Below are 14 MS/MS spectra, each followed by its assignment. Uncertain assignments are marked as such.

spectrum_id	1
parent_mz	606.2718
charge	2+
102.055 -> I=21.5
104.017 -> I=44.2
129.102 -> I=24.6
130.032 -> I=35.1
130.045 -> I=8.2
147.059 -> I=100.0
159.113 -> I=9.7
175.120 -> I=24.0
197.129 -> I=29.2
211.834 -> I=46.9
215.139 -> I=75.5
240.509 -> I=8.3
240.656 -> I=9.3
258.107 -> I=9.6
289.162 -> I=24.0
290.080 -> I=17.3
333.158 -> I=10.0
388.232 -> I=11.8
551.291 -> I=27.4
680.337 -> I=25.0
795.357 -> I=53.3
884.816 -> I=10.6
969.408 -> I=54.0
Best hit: ELC[+71.0371]DEYVNR 90%
Matched peaks: 102.055: a1, 175.120: y1, 215.139: a2, 289.162: y2, 290.080: C[+71.0371]D internal, 388.232: y3, 551.291: y4, 680.337: y5, 795.357: y6, 969.408: y7

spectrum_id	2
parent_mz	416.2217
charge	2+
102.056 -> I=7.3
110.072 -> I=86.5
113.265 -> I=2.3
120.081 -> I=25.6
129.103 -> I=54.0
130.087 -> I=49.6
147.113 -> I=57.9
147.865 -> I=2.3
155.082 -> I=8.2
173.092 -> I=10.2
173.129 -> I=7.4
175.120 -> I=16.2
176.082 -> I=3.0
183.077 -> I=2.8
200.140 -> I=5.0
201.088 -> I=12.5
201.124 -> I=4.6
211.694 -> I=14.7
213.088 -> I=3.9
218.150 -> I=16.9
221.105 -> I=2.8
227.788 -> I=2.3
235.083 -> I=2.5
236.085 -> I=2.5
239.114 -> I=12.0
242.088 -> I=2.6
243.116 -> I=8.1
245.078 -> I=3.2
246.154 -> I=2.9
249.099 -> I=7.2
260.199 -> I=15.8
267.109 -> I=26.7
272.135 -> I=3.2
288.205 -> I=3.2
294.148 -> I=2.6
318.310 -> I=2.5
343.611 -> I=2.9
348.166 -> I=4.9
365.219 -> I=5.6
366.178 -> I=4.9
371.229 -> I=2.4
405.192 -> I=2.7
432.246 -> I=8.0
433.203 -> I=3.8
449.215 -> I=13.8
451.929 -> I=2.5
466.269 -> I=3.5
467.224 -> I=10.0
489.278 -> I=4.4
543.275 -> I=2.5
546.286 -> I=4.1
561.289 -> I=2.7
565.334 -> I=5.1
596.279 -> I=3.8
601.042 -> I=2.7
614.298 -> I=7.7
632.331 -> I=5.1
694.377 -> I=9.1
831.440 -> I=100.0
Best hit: HEVTFAK 99%
PTMs: none; Backbone bonds with an ion: 6 of 6; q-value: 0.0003
Matched peaks: 102.056: E immonium, 110.072: H immonium, 120.081: F immonium, 129.103: y1-H2O, 130.087: y1-NH3, 147.113: y1, 200.140: y2-H2O, 201.124: y2-NH3, 218.150: y2, 239.114: a2, 249.099: b2-H2O, 267.109: b2, 348.166: b3-H2O, 365.219: y3, 366.178: b3, 449.215: b4-H2O, 466.269: y4, 467.224: b4, 565.334: y5, 596.279: b5-H2O, 614.298: b5, 694.377: y6, 831.440: p

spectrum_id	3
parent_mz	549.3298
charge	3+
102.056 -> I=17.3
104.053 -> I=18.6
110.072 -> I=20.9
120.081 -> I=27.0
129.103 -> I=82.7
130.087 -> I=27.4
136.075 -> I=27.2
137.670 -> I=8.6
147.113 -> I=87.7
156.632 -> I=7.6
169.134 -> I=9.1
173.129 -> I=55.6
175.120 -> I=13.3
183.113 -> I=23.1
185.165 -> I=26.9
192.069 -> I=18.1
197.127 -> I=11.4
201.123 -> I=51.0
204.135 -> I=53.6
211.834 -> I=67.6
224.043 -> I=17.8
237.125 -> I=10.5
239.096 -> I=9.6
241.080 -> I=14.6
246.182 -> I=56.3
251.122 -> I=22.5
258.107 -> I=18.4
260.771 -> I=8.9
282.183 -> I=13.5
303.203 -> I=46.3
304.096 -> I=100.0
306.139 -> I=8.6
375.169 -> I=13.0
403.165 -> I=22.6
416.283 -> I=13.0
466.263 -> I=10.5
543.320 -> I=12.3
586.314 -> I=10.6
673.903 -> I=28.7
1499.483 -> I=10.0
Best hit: ISVPVNRVEHVIVGK 90%
PTMs: none; Backbone bonds with an ion: 6 of 14; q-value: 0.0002
Matched peaks: 102.056: E immonium, 110.072: H immonium, 129.103: y1-H2O, 130.087: y1-NH3, 147.113: y1, 173.129: a2, 183.113: b2-H2O, 201.123: b2, 204.135: y2, 282.183: b3-H2O, 303.203: y3, 416.283: y4, 543.320: p-H2O^3, 673.903: y12^2

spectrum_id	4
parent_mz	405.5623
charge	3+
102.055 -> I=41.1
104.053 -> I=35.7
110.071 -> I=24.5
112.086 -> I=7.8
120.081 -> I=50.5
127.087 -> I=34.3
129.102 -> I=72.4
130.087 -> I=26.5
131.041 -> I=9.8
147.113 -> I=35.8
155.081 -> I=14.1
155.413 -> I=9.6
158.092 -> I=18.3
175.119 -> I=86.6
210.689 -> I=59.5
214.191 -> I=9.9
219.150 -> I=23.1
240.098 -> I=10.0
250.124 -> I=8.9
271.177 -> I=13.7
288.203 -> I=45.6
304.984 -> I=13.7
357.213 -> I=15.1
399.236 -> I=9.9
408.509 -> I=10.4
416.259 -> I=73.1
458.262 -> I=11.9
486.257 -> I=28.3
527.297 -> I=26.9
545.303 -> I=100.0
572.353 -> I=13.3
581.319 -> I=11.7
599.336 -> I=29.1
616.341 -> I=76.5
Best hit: KLDEIAEQLR 99%
PTMs: none; Backbone bonds with an ion: 7 of 9; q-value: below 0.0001
Matched peaks: 102.055: E immonium, 112.086: R-NH3 immonium, 158.092: y1-NH3, 175.119: y1, 214.191: a2, 271.177: y2-NH3, 288.203: y2, 357.213: b3, 399.236: y3-NH3, 416.259: y3, 458.262: a4, 486.257: b4, 527.297: y4-H2O, 545.303: y4, 599.336: b5, 616.341: y5

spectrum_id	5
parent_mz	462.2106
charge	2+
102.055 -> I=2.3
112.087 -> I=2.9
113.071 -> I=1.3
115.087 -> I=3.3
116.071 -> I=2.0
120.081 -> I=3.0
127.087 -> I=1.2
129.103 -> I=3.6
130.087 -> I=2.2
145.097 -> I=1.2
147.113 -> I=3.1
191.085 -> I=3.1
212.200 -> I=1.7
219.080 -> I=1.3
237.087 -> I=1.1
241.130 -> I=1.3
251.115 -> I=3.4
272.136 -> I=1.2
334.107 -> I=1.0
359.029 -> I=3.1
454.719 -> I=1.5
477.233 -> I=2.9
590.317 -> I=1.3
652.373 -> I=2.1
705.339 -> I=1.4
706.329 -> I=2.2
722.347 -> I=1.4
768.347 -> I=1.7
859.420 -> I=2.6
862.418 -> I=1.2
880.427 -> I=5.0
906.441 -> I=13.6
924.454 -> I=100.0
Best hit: M(+15.99)ADLGGSEK 90%
PTMs: oxidation on M1; Backbone bonds with an ion: 4 of 8; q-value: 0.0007
Matched peaks: 102.055: E immonium, 129.103: y1-H2O, 130.087: y1-NH3, 147.113: y1, 191.085: a2, 219.080: b2, 334.107: b3, 477.233: y5, 590.317: y6, 705.339: y7

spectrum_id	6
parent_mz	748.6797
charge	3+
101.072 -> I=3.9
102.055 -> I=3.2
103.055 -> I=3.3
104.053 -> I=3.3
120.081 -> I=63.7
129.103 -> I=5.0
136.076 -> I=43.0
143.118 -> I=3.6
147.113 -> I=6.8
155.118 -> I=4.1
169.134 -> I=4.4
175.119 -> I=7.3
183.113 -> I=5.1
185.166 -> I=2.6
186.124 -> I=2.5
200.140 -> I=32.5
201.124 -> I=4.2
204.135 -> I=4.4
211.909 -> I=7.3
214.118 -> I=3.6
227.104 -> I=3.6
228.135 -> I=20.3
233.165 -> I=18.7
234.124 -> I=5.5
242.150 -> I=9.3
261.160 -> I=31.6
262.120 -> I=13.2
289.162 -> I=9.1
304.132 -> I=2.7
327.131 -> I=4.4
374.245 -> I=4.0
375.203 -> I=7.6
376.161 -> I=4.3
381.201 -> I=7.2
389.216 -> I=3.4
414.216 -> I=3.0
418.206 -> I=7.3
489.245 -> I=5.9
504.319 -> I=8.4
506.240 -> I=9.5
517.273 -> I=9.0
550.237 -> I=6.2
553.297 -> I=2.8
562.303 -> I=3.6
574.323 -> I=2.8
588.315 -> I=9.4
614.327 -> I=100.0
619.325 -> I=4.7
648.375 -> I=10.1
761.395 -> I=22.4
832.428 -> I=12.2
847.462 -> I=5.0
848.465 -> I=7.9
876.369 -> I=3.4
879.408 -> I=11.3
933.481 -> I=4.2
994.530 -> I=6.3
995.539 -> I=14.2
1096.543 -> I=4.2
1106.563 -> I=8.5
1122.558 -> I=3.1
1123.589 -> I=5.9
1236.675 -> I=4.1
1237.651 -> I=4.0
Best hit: ATMM[+15.9949]VPNDYVGAVMELC[+71.0371]QGK 80%; else ATM[+15.9949]MVPNDYVGAVMELC[+71.0371]QGK 10%
Matched peaks for the first candidate: 101.072: Q immonium, 102.055: E immonium, 104.053: M immonium, 129.103: y1-H2O, 136.076: Y immonium, 147.113: y1, 186.124: y2-H2O, 204.135: y2, 304.132: b3, 506.240: y4, 550.237: b5, 619.325: y5, 876.369: b8, 879.408: y7

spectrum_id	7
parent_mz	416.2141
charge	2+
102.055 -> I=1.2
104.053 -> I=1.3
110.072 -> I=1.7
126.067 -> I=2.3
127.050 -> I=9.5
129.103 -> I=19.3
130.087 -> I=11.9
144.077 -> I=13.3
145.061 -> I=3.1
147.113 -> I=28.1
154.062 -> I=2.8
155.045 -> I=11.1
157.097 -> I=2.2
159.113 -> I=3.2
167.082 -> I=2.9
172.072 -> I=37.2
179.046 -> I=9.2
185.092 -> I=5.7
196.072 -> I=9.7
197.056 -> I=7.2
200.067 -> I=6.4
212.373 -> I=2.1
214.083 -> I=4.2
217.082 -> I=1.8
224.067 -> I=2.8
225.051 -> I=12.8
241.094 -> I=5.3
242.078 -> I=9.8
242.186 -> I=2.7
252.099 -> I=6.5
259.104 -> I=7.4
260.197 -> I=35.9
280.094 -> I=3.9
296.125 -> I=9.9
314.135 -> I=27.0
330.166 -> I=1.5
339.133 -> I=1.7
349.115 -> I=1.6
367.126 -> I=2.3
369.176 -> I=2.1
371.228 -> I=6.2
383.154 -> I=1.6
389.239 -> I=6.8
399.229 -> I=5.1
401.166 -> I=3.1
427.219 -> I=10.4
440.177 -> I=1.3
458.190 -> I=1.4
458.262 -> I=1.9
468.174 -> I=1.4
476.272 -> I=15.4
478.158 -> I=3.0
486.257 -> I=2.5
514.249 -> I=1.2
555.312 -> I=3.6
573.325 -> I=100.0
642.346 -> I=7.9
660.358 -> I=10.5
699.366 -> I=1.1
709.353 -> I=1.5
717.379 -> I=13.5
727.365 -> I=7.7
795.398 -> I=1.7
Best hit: NGSPSEIK 99%
PTMs: none; Backbone bonds with an ion: 7 of 7; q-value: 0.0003
Matched peaks: 102.055: E immonium, 127.050: GS-H2O internal, 129.103: y1-H2O, 130.087: y1-NH3, 144.077: a2, 145.061: GS internal, 147.113: y1, 154.062: b2-H2O, 155.045: b2-NH3, 157.097: SP-CO internal, 167.082: SP-H2O internal, 172.072: b2, 185.092: SP internal, 217.082: SE internal, 241.094: b3-H2O, 242.078: b3-NH3, 242.186: y2-H2O, 259.104: b3, 260.197: y2, 296.125: PSE-H2O internal, 314.135: PSE internal, 330.166: SEI internal, 339.133: b4-NH3, 371.228: y3-H2O, 389.239: y3, 401.166: SPSE internal, 427.219: PSEI internal, 458.262: y4-H2O, 476.272: y4, 555.312: y5-H2O, 573.325: y5, 642.346: y6-H2O, 660.358: y6, 699.366: y7-H2O, 717.379: y7

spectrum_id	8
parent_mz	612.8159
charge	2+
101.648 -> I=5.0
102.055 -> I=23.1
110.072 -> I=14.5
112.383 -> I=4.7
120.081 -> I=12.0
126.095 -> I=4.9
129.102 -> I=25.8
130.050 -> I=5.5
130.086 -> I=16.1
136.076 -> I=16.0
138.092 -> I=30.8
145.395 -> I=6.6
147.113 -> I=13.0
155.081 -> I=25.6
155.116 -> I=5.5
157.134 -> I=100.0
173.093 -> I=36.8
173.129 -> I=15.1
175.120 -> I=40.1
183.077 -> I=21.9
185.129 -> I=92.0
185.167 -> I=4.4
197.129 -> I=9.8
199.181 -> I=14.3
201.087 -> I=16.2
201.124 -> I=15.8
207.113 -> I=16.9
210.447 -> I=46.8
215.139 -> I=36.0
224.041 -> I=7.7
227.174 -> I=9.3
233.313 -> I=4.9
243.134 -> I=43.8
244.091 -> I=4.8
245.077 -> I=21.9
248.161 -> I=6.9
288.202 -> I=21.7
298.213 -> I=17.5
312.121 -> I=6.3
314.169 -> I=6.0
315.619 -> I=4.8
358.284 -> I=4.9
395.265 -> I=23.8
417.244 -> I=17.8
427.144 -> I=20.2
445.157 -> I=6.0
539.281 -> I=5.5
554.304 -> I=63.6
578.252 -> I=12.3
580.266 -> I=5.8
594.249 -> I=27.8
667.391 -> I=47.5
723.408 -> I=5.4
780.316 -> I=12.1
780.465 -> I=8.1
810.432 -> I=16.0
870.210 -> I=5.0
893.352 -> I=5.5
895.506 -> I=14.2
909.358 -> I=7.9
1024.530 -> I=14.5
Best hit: EAEDIIHELR 99%
PTMs: none; Backbone bonds with an ion: 8 of 9; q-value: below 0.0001
Matched peaks: 102.055: a1, 110.072: H immonium, 173.093: a2, 175.120: y1, 183.077: b2-H2O, 201.087: b2, 288.202: y2, 312.121: b3-H2O, 417.244: y3, 427.144: b4-H2O, 445.157: b4, 539.281: y9-H2O^2, 554.304: y4, 667.391: y5, 780.465: y6, 895.506: y7, 1024.530: y8

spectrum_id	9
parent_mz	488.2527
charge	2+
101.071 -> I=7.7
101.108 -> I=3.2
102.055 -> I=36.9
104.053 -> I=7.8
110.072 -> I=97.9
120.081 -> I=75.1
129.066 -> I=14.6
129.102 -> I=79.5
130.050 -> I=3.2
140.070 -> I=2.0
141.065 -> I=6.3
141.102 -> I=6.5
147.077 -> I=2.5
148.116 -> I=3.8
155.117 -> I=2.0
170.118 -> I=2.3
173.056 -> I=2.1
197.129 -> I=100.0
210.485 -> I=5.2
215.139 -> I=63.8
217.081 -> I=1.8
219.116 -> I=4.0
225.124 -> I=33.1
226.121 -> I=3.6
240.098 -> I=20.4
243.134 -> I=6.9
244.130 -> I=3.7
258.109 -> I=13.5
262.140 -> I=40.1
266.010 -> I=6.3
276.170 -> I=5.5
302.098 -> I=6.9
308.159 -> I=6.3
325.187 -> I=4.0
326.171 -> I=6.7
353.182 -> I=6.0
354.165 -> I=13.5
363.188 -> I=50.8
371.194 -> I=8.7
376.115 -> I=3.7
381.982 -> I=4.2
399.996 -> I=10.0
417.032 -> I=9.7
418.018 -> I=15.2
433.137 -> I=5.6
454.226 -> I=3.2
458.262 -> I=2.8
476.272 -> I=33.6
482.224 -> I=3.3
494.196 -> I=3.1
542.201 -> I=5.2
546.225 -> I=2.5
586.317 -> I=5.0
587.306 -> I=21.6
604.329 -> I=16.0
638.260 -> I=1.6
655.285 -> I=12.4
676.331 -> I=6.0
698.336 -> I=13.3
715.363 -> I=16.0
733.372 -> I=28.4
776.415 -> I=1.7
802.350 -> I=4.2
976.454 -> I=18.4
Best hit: ELEQLTDK 99%
PTMs: none; Backbone bonds with an ion: 5 of 7; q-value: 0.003
Matched peaks: 101.071: Q immonium, 101.108: K immonium, 102.055: a1, 129.102: y1-H2O, 215.139: a2, 225.124: b2-H2O, 243.134: b2, 244.130: y2-H2O, 262.140: y2, 353.182: LEQ-H2O internal, 354.165: b3-H2O, 363.188: y3, 371.194: LEQ internal, 458.262: y4-H2O, 476.272: y4, 482.224: b4-H2O, 586.317: y5-H2O, 587.306: y5-NH3, 604.329: y5, 715.363: y6-H2O, 733.372: y6

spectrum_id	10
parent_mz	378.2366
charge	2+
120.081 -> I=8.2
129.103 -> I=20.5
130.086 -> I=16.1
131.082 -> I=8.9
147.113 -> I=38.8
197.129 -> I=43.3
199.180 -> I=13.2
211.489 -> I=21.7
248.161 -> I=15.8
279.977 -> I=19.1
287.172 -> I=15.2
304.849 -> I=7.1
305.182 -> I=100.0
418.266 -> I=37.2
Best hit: (-17.03)-QIIIGTK 99%
PTMs: cyclisation to pyroglutamate on the N-terminus; Backbone bonds with an ion: 4 of 6; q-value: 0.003
Matched peaks: 129.103: y1-H2O, 130.086: y1-NH3, 147.113: y1, 197.129: a2, 248.161: y2, 287.172: y3-H2O, 305.182: y3, 418.266: y4

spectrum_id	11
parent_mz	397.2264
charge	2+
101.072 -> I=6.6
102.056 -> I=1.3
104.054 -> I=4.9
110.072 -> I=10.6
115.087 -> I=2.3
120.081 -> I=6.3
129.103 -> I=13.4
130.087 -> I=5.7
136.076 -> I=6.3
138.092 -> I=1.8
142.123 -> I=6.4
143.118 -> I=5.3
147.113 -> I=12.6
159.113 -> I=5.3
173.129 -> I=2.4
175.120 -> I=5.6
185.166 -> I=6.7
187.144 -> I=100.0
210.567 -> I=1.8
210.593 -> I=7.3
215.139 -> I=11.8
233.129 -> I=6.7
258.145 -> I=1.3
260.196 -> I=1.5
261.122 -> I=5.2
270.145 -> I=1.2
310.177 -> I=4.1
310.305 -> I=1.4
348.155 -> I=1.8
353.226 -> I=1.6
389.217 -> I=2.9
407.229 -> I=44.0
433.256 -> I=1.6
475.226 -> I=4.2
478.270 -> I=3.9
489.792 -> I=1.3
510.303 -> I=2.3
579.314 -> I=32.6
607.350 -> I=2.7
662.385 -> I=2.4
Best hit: TITAPYK 98%
PTMs: none; Backbone bonds with an ion: 5 of 6; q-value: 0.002
Matched peaks: 129.103: y1-H2O, 130.087: y1-NH3, 136.076: Y immonium, 147.113: y1, 187.144: a2, 215.139: b2, 233.129: PY-CO internal, 261.122: PY internal, 270.145: TAP internal, 310.177: y2, 389.217: y3-H2O, 407.229: y3, 478.270: y4, 579.314: y5

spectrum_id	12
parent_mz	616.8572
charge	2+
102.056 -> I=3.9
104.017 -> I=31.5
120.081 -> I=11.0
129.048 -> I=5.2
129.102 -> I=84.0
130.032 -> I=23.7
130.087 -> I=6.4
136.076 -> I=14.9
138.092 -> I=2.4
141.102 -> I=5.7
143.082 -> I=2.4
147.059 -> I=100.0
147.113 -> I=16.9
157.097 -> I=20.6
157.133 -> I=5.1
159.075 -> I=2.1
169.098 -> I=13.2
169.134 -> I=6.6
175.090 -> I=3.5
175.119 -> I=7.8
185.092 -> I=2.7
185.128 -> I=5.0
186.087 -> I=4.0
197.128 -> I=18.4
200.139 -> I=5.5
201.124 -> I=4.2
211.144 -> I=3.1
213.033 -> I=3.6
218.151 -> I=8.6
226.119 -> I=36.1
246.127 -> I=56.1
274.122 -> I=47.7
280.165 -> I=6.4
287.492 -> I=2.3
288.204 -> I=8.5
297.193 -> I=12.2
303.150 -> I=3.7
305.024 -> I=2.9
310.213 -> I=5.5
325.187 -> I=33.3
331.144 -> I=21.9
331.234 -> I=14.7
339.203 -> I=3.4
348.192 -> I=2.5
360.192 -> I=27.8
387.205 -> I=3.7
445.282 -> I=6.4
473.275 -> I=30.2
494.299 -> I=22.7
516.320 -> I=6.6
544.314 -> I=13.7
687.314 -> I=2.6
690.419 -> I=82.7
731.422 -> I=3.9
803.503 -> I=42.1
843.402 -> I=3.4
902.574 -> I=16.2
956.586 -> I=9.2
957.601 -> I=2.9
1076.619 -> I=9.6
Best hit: GVC[+71.0371]VIPVYLAK 90%
Matched peaks: 129.102: a2, 130.087: y1-NH3, 136.076: Y immonium, 147.113: y1, 157.097: b2, 200.139: y2-H2O, 201.124: y2-NH3, 218.151: y2, 303.150: a3, 310.213: VIP internal, 331.144: b3, 331.234: y3, 348.192: YLA internal, 360.192: PVY internal, 387.205: C[+71.0371]VI internal, 473.275: IPVY internal, 494.299: y4, 544.314: PVYLA internal, 690.419: y6, 803.503: y7, 902.574: y8, 1076.619: y9

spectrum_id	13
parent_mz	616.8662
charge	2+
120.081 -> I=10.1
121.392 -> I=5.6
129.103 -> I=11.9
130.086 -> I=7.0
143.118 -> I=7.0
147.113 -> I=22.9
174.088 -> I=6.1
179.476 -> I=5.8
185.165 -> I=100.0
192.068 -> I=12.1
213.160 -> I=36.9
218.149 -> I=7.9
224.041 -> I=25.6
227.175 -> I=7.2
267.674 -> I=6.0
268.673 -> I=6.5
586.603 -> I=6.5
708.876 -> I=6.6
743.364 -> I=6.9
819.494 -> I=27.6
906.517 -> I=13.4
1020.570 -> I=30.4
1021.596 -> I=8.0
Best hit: IVNSPTFTIIK 90%
PTMs: none; Backbone bonds with an ion: 4 of 10; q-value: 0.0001
Matched peaks: 120.081: F immonium, 129.103: y1-H2O, 130.086: y1-NH3, 147.113: y1, 185.165: a2, 213.160: b2, 227.175: II internal, 819.494: y7, 906.517: y8, 1020.570: y9

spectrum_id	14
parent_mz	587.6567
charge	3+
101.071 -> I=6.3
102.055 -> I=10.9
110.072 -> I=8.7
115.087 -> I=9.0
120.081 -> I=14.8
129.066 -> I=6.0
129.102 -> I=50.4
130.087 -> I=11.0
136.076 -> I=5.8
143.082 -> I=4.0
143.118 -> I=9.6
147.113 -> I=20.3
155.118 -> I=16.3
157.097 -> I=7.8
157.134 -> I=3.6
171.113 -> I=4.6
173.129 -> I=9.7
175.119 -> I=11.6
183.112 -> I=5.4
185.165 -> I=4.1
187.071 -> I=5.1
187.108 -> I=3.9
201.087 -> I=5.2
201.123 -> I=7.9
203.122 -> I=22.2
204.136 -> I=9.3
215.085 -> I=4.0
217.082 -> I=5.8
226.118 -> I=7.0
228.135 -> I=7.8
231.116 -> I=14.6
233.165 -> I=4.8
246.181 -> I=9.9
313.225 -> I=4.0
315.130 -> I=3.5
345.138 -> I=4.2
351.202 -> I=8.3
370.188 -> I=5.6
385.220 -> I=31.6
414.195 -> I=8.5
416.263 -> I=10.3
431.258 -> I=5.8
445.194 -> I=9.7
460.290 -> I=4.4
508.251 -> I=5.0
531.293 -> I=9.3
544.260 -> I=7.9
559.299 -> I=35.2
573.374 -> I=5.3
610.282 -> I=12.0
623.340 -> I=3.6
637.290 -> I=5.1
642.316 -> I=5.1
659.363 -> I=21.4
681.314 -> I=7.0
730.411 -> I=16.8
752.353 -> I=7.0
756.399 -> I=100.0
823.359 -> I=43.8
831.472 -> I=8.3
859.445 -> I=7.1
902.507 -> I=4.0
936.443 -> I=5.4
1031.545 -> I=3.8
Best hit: KAIFLNSGAEAVENAVK 99%
PTMs: none; Backbone bonds with an ion: 10 of 16; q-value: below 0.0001
Matched peaks: 102.055: E immonium, 120.081: F immonium, 129.102: y1-H2O, 130.087: y1-NH3, 147.113: y1, 183.112: b2-NH3, 246.181: y2, 313.225: b3, 431.258: y4, 460.290: b4, 573.374: b5, 659.363: y6, 730.411: y7, 831.472: b8, 859.445: y8, 902.507: b9, 1031.545: b10

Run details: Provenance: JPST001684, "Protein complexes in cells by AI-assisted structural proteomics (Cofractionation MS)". The sample was taken from Bacillus subtilis subsp. subtilis str. 168. enzyme=trypsin. The data come from Q Exactive.